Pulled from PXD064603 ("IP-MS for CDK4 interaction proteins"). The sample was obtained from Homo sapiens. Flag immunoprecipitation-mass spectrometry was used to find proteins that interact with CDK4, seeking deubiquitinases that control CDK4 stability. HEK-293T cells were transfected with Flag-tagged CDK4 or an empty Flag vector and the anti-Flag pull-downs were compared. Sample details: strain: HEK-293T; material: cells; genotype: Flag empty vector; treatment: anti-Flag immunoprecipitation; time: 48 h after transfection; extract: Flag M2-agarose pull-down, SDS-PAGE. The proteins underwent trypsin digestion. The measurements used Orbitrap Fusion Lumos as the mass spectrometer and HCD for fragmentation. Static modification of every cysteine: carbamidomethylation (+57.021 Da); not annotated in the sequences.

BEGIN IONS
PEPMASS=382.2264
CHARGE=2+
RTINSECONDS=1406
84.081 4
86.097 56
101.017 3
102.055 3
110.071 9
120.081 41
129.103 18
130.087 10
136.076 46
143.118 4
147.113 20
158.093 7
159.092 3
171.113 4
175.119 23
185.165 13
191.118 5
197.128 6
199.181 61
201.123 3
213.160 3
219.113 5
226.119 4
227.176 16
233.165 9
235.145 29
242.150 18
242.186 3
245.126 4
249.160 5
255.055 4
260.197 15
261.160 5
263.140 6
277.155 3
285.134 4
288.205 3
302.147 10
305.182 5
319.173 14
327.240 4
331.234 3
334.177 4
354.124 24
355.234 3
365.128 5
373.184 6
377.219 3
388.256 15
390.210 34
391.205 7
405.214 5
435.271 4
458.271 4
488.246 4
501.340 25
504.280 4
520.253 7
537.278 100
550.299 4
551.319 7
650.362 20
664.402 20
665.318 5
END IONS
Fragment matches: 175.119: y(1) | 319.173: y(3) | 390.210: y(4) | 537.278: y(5) | 650.362: y(6) | 227.176: b(2) | 158.093: y(1)-NH3 | 245.126: y(2)-NH3 | 302.147: y(3)-NH3 | 373.184: y(4)-NH3 | 520.253: y(5)-NH3 | 199.181: a(2) | 191.118: FA-CO internal | 219.113: FA internal | 233.165: LF-CO internal | 261.160: LF internal | 86.097: immonium L/I | 120.081: immonium F
Proposed peptide: LLFAGSR - 0.99
Precursor error: -0.8 ppm
Bond coverage: 5 of 6
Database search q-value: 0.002
Source protein: Semaphorin-4C (SEMA4C, Q9C0C4)
Protein positions: 483-489
Protein's organism: Homo sapiens
Order taken from the database: G5-S6